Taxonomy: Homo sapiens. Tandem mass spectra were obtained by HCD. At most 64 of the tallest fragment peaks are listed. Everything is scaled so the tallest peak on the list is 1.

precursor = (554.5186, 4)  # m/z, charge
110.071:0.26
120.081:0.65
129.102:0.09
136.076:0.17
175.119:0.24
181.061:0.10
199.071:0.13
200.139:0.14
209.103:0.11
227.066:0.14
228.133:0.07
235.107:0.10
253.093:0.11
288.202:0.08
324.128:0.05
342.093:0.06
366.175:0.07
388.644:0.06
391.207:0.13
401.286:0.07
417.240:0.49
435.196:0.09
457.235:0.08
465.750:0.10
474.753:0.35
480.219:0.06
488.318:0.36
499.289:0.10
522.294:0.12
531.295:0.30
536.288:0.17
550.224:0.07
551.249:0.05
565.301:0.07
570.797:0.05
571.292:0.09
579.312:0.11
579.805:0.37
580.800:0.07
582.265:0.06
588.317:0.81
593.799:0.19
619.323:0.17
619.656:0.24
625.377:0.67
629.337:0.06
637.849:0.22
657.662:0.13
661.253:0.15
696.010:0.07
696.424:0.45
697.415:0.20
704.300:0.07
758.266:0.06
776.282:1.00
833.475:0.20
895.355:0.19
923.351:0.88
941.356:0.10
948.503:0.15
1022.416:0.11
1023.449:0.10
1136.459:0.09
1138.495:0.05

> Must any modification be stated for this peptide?
Nope.

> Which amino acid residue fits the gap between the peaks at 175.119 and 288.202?
A gap of 113.083 fits leucine or isoleucine (L/I), residue mass 113.084.

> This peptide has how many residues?
18 residues.

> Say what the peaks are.
175.12 y1 +R; 288.20 y2 +L; 401.29 y3 +L; 488.32 y4 +S; 625.38 y5 +H; 833.48 y7 +HA; 417.24 y7^2; 948.50 y8 +D; 474.75 y8^2; 531.30 y9^2 +L; 588.32 y10^2 +N; 637.85 y11^2 +V; 619.32 y15^3; 657.66 y16^3 +D; 696.01 y17^3 +D; 941.36 b7; 465.75 y8-18^2; 522.29 y9-18^2; 579.31 y10-18^2; 579.81 y10-17^2; 629.34 y11-17^2; 227.07 b2-18; 342.09 b3-18; 661.25 b5-18; 776.28 b6-18; 388.64 b6-18^2; 923.35 b7-18; 1022.42 b8-18; 1136.46 b9-18; 200.14 int. NL-28; 209.10 int. HA; 228.13 int. NL; 253.09 int. DH; 324.13 int. DHA; 366.18 int. LDH; 435.20 int. DYR; 480.22 int. NLDH; 550.22 int. DDYR; 582.27 int. YRDF; 110.07 H immonium; 120.08 F immonium; 136.08 Y immonium; 619.66 y15^3 13C

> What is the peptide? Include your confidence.
EDDYRDFVNLDHAHSLLR
Confidence: 99%

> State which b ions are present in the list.
b7.

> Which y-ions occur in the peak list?
y1, y2, y3, y4, y5, y7, y8, y9, y10, y11, y15, y16 and y17.

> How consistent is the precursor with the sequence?
Calc. m/z 554.5186, error 0.0 ppm.

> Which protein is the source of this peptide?
Programmed cell death protein 2-like (PDCD2L, Q9BRP1), residues 195 to 212.